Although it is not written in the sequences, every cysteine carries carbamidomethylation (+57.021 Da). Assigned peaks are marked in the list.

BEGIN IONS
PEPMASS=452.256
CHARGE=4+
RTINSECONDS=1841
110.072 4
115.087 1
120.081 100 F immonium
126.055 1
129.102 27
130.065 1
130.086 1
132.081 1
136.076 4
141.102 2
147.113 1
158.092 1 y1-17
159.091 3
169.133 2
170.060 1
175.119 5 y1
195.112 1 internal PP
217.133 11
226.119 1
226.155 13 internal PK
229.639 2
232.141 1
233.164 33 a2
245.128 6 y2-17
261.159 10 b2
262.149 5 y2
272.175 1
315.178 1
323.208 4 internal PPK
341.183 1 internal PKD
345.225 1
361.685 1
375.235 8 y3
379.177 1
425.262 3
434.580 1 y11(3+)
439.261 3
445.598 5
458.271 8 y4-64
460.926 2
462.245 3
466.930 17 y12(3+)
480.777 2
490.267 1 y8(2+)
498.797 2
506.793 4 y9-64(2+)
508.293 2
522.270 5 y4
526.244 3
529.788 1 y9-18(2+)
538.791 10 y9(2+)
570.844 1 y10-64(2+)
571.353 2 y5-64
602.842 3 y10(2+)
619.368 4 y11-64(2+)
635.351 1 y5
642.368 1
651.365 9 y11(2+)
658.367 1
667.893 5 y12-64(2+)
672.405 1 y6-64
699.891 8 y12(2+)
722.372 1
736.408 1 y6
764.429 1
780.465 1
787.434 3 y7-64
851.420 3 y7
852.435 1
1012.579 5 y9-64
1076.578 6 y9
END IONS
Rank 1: FLFPPKPKDTLM(ox)ISR
Probability correct: 0.99
Molecular formula: C85H136N20O21S; Monoisotopic mass: 1804.9910 Da; Matched intensity: 73%; Bond coverage: 13 of 14; Neutral mass: 1804.995 Da; Residues the ladder does not order: F1-L2

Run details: The biological material was derived from Homo sapiens. Dissociation method: HCD.